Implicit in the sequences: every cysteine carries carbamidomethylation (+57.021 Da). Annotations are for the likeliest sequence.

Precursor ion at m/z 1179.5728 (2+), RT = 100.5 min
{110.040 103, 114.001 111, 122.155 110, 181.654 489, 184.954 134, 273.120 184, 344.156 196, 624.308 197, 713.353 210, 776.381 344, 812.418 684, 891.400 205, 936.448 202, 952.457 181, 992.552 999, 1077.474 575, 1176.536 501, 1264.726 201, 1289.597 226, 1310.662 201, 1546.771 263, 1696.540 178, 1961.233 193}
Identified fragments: 776.381 is y7, 891.400 is y8, 1077.474 is y10, 1176.536 is y11, 1289.597 is y12, 273.120 is b3, 344.156 is b4, 713.353 is b9, 812.418 is b10, 624.308 is b8-H2O
Top hit: ASNAAGLGAVADALVADDTCGSVRP - 90%
Modified residues: only the fixed ones
Molecular formula: C96H160N30O37S
Calculated monoisotopic mass: 2357.1281 Da
Matched intensity: 50%
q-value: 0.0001
Neutral mass: 2357.131 Da

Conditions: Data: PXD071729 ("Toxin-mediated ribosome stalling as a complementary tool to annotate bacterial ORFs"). Organism: Mycobacterium tuberculosis H37Rv. Peptides were produced with trypsin as the protease. Note that the instrument was Orbitrap Eclipse.